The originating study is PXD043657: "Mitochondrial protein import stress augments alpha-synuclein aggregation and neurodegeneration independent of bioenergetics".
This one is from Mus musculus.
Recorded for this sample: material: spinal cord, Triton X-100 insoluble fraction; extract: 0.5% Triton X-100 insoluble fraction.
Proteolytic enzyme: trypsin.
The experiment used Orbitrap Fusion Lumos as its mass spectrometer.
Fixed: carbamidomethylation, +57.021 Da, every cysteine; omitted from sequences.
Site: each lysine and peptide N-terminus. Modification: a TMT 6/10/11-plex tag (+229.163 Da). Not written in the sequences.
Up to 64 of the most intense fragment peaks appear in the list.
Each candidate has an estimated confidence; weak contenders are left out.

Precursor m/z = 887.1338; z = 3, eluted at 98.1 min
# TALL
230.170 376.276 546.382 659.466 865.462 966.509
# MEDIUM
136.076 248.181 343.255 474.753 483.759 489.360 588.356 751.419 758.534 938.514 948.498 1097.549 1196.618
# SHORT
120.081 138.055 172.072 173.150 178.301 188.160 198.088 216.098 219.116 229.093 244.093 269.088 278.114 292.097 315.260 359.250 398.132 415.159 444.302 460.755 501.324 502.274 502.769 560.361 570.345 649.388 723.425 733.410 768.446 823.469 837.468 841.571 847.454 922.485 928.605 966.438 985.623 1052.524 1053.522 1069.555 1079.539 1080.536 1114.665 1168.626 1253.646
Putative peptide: LTGSYNTMVGNNEGSM[Oxidation]VLGLK
Estimated confidence: almost certain, 99%
Modified residues: oxidation on M16
Mass error: +1.2 ppm
Bond coverage: 15 of 20
Protein match: Sorting and assembly machinery component 50 homolog (Samm50, Q8BGH2)
Residues: 128-148
Neutral mass: 2658.380 Da
Assignments: 546.382 (y(3)), 376.276 (y(1)), 230.170 (intact tag), 659.466 (y(4)), 966.509 (b(7)), 865.462 (b(6)), 588.356 (b(4)), 751.419 (b(5)), 1097.549 (b(8)), 136.076 (imm. Y), 343.255 (b(1)), 489.360 (y(2)), 758.534 (y(5)), 948.498 (b(7)-H2O), 1196.618 (b(9)), 938.514 (a(7)), 985.623 (y(8)-CH4SO), 501.324 (b(3)), 315.260 (a(1)), 723.425 (a(5)), 444.302 (b(2)), 1069.555 (a(8)), 837.468 (a(6)), 570.345 (b(4)-H2O), 733.410 (b(5)-H2O), 560.361 (a(4)), 841.571 (y(6)-CH4SO), 292.097 (GSM[Oxidation] internal), 216.098 (NT internal), 1079.539 (b(8)-H2O), 244.093 (NE internal), 172.072 (GN internal), 198.088 (NT-H2O internal), 1168.626 (a(9)), 1253.646 (b(10)), 928.605 (y(7)-CH4SO), 229.093 (NN internal), 278.114 (YN internal), 1114.665 (y(9)-CH4SO), 415.159 (GNNE internal), 359.250 (y(1)-NH3)